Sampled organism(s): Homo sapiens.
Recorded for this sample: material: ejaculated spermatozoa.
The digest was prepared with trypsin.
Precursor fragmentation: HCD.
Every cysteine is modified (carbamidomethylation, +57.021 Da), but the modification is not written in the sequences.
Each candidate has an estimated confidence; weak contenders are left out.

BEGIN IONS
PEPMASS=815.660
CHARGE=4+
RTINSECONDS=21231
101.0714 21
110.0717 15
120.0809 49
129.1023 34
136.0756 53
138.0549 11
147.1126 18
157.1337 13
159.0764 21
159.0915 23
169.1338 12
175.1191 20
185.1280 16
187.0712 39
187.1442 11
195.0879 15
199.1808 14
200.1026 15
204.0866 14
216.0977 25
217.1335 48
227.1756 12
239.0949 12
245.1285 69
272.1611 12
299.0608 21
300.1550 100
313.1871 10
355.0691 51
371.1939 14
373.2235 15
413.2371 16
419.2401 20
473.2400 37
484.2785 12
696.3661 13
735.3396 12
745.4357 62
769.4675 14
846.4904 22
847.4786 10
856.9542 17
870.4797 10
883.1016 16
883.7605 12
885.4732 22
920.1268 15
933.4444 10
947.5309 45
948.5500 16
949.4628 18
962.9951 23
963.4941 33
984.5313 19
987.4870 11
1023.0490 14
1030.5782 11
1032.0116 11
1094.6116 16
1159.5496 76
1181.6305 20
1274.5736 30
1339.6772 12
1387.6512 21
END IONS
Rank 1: DAILAQWNDGLHPDPIYSASFTTPTKPFR as its M+1 isotope
Estimated confidence: 80%
Competing matches: DAILAQWN[Deamidated]DGLHPDPIYSASFTTPTKPFR, probability 5%
Protein match: Cilia- and flagella-associated protein 61 (CFAP61, Q8NHU2) | Residues: 900-928 | Species: Homo sapiens
Annotation (first sequence):
175.1191,y1
419.2401,y3
745.4357,y6
373.2235,y6²⁺
846.4904,y7
947.5309,y8
1181.6305,y10
856.9542,y15²⁺
962.9951,y17²⁺
883.1016,y23³⁺
949.4628,y25³⁺
187.0712,b2
300.1550,b3
413.2371,b4
484.2785,b5
159.0764,a2
272.1611,a3
157.1337,internal-AI-CO
185.1280,internal-AI
199.1808,internal-IL-CO
200.1026,internal-AQ
217.1335,internal-PF-CO
227.1756,internal-IL
245.1285,internal-PF
313.1871,internal-LAQ
101.0714,imm Q
110.0717,imm H
120.0809,imm F
136.0756,imm Y
159.0915,imm W
963.4941,y17²⁺ M+1